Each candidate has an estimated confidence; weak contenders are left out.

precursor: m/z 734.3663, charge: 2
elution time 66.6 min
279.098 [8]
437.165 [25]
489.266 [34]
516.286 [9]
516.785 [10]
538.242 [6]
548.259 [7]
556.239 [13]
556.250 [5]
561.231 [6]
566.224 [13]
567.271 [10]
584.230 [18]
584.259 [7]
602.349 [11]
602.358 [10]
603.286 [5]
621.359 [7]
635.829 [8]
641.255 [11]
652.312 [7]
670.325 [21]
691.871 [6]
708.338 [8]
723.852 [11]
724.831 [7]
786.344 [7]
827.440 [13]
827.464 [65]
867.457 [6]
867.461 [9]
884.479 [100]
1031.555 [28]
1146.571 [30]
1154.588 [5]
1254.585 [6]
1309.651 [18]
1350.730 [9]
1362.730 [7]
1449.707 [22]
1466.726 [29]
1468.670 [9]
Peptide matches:
* GTYDFGPQLNDLK (confidence 99%)
Formula: C66H98N16O22
Error: +9.5 ppm
Explained intensity: 62%
Cleavages seen: 7 of 12
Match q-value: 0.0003
Marked peaks:
YD internal: 279.098
b4: 437.165
y4: 489.266
y9 2+: 516.286
y9 2+ iso1: 516.785
a5: 556.239
b5-H2O: 566.224
b5: 584.230
y5: 602.349
b6: 641.255
y7: 827.464
y8-NH3: 867.457
y8: 884.479
y9: 1031.555
y10: 1146.571
y11: 1309.651

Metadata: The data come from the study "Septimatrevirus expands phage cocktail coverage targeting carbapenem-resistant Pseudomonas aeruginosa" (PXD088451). Proteins were subjected to digestion with trypsin. Spectra from timsTOF HT.